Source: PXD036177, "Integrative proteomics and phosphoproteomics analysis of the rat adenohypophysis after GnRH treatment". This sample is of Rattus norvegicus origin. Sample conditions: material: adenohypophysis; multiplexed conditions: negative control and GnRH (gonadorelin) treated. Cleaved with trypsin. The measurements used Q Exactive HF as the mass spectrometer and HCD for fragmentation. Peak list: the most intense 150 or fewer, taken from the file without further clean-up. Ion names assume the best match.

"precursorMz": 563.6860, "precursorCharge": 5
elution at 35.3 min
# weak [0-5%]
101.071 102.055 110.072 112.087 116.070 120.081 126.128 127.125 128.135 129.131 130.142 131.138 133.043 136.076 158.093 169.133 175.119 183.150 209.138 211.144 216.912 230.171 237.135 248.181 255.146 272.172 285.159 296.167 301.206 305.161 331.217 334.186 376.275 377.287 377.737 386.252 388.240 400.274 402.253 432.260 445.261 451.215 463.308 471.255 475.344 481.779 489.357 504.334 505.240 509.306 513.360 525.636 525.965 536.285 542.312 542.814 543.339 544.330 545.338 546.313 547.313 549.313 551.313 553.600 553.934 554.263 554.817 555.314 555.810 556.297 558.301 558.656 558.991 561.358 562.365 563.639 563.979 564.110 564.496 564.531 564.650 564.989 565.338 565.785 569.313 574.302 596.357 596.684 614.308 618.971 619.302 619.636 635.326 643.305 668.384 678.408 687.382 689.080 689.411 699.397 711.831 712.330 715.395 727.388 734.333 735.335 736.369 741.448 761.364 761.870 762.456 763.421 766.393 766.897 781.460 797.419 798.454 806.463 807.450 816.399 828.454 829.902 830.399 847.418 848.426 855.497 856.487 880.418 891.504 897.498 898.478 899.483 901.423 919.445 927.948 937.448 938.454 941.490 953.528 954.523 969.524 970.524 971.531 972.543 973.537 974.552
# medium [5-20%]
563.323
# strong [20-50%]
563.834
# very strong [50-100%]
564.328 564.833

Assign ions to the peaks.
101.071 -> immonium Q | 102.055 -> immonium E | 110.072 -> immonium H | 112.087 -> immonium R-NH3 | 126.128 -> reporter | 127.125 -> reporter | 128.135 -> reporter | 129.131 -> reporter | 130.142 -> reporter | 131.138 -> reporter | 133.043 -> immonium C(cam) | 158.093 -> y1-NH3+ | 175.119 -> y1+ | 230.171 -> intact tag | 285.159 -> y5++ | 334.186 -> internal PVH | 432.260 -> y4+ | 445.261 -> b2+ | 471.255 -> y8++ | 546.313 -> a3+ | 547.313 -> a3+ isotope | 551.313 -> y5-H2O+ | 553.600 -> y15+++ | 553.934 -> y15+++ isotope | 554.263 -> y15+++ 2nd isotope | 556.297 -> b3-H2O+ | 569.313 -> y5+ | 574.302 -> b3+ | 618.971 -> y17+++ | 619.302 -> y17+++ isotope | 619.636 -> y17+++ 2nd isotope | 668.384 -> y6+ | 711.831 -> y13++ | 712.330 -> y13++ isotope | 734.333 -> b4+ | 735.335 -> b4+ isotope | 761.364 -> y14++ | 761.870 -> y14++ isotope | 781.460 -> y7+ | 829.902 -> y15++ | 830.399 -> y15++ isotope | 847.418 -> b5+ | 848.426 -> b5+ isotope | 919.445 -> y17-NH3++ | 927.948 -> y17++ | 937.448 -> b15++ | 941.490 -> y8+

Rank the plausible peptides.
{"[TMT6plex]-SQEC[Carbamidomethyl]LIPVHVDGDGHC[Carbamidomethyl]LVHAVSR": "99%"}

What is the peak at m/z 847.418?
Ion b5+ is the peak at m/z 847.418: the first 5 residues (SQECL), charge 1+.

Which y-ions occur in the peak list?
y1, y4, y5, y6, y7, y8, y13, y14, y15 and y17.

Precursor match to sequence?
Since the calculated m/z is 563.6854, the error works out to +1.1 ppm.